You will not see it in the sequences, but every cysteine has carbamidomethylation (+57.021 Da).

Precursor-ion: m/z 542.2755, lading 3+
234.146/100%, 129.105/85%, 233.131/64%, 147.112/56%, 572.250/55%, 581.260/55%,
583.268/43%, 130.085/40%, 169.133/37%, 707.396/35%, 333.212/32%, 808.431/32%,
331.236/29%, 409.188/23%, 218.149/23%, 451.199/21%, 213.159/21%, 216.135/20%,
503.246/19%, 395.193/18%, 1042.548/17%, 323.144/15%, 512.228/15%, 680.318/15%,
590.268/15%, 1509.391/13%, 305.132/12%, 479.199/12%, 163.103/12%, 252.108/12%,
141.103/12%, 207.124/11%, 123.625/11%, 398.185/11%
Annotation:
y1 +K: 147.112
y2 +S: 234.146
y3 +V: 333.212
y7: 707.396
y8 +T: 808.431
y10 +PH: 1042.548
b3 +M(+15.99)IH: 398.185
b4 +N: 512.228
b5 +A: 583.268
b6 +P: 680.318
b7 2+ +H: 409.188
b11 2+: 590.268
y1-NH3: 130.085
y2-H2O: 216.135
b8-NH3 2+: 451.199
b11-H2O 2+: 581.260
a2: 233.131
int(IV): 213.159
int(HN): 252.108
int(HNA): 323.144
Rank 1: M(+15.99)IHNAPHTSSSIVSK (99%)
PTMs: oxidation on M1 | Chemical formula: C68H113N21O23S | Calculated monoisotopic mass: 1623.8039 Da | Matched intensity: 65% | Backbone bonds with an ion: 10 of 14 | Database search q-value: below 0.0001 | Protein: FeS assembly protein SufB (sufB, A0A0H2ZM29) | Protein positions: 336-350 | Taxon: Streptococcus pneumoniae | Neutral mass: 1623.805 Da | Residues the ladder does not order: M1-H3

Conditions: Organisms in this study: Streptococcus pneumoniae TIGR4 and Streptococcus pneumoniae D39. The sample: strain: D39; genotype: wild type; material: cell lysate; extract: size-exclusion fractions 4-5, >10 kDa, SDS-PAGE band. Digestion of the proteins employed trypsin. The instrument was Q Exactive HF.